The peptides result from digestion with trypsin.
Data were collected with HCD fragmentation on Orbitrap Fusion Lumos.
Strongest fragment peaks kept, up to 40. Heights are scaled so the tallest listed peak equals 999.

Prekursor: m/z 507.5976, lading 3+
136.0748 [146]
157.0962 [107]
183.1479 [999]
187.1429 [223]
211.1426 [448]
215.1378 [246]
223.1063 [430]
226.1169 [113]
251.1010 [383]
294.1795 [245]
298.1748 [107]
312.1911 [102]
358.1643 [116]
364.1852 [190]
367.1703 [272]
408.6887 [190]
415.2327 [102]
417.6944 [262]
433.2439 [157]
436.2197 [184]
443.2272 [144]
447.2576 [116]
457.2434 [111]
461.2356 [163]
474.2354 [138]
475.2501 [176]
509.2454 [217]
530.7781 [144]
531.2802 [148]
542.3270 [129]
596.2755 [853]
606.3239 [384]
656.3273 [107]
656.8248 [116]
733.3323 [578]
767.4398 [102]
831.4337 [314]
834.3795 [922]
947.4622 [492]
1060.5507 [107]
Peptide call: [Delta:H(2)C(2)]-LASYLITHSGNYR (prob. 75%) or anything else (prob. 25%)
Precursor neutral mass: 1519.771 Da
Marked peaks: y4 509.2454, y5 +S 596.2755, y6 +H 733.3323, y6^2+ 367.1703, y7 +T 834.3795, y7^2+ 417.6944, y8 +I 947.4622, y8^2+ 474.2354, y9 +L 1060.5507, y9^2+ 530.7781, b2 +[Delta:H(2)C(2)]-LA 211.1426, b3 +S 298.1748, b4 +Y 461.2356, y6-H2O^2+ 358.1643, y7-H2O^2+ 408.6887, b4-H2O 443.2272, a2 183.1479, a4 433.2439, int(IT-CO) 187.1429, int(IT) 215.1378, int(SY-CO) 223.1063, int(SY) 251.1010, int(SYL) 364.1852, Y immonium 136.0748, y9^2+ isotope 531.2802